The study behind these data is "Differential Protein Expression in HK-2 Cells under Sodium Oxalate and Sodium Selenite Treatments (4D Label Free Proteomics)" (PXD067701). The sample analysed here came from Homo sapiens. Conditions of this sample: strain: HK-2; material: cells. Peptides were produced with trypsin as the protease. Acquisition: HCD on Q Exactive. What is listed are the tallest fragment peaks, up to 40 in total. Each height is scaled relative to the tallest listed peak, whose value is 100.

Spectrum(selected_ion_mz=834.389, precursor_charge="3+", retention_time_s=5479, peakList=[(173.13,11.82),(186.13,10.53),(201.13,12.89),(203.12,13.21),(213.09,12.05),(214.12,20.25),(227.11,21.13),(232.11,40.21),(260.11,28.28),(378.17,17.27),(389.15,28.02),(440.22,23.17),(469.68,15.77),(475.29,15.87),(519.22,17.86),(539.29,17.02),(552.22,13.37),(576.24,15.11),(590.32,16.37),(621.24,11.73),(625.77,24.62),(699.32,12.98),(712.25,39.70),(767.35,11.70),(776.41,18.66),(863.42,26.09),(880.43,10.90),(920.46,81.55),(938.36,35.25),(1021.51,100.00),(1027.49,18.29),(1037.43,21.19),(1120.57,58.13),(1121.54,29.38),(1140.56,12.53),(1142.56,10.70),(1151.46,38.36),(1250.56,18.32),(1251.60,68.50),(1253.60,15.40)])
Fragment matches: 173.13 [int. VT-CO], 186.13 [int. VN-CO], 201.13 [int. VT], 214.12 [int. VN], 227.11 [int. PE], 232.11 [a(2)], 260.11 [b(2)], 389.15 [b(3)], 440.22 [int. PEVN], 475.29 [y(4)], 539.29 [int. PEVNV], 552.22 [b(4)], 590.32 [y(5)], 712.25 [b(5)], 776.41 [y(6)], 863.42 [y(7)], 920.46 [y(8)], 938.36 [b(7)], 1021.51 [y(9)], 1037.43 [b(8)], 1120.57 [y(10)], 1121.54 [y(19)(2+)], 1151.46 [b(9)], 1251.60 [y(11)]
Potential peptides:
1) C(+57.02)VEYC(+57.02)PEVNVMVTGSWDQTVK [confident, 99%]
Mods: carbamidomethylation on C1 and carbamidomethylation on C5
Elemental formula: C107H165N27O36S3
Intensity explained: 76%
From protein: Mitotic checkpoint protein BUB3 (BUB3, O43684)
Observed mass: 2500.145 Da
Stretches of unproven order: C1-V2, P6-E7, Q18-K21